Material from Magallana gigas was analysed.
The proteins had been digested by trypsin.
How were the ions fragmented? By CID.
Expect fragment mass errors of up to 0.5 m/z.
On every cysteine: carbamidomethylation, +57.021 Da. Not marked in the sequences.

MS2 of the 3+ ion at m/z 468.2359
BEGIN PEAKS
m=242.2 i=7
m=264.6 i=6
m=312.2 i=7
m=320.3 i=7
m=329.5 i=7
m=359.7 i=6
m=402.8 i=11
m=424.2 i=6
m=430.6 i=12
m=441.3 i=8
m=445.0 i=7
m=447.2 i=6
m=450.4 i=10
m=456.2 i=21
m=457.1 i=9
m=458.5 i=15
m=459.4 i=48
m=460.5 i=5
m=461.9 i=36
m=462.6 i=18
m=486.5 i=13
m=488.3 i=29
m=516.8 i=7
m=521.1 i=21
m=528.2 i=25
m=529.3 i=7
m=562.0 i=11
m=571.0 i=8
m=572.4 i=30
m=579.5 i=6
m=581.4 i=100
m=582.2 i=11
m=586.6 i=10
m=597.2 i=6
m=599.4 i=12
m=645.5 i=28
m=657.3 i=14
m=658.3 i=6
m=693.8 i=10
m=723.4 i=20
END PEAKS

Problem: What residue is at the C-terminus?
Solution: Arginine, i.e. R.

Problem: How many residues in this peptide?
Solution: 11 residues long.

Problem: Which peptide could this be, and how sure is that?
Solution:
- LKEDIFESEHR (99%)

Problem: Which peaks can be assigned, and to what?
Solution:
y9(2+)	581.4
y7(2+)	459.4
precursor-18(3+)	461.9
y9-18(2+)	572.4
y10(2+)	645.5
y4	528.2
y5	657.3
y10(3+)	430.6
b5	599.4
y6(2+)	402.8
y7-18(2+)	450.4
y3	441.3
y2	312.2
b2	242.2
y8(2+)	516.8
y5-18(2+)	320.3
y4 iso1	529.3
y5 iso1	658.3
y3-17	424.2

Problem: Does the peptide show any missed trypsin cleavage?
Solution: Uncut after K2; total 1.

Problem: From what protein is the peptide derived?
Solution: Neuronal acetylcholine receptor subunit alpha-10 (CGI_10022176, K1QT83), residues 518 to 528; the same sequence is also encoded elsewhere (other genes: 3).

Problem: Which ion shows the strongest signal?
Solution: The ion y9(2+) gives the peak at m/z 581.4; it corresponds to the last 9 residues (EDIFESEHR), charge 2+.

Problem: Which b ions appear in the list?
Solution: b2 and b5.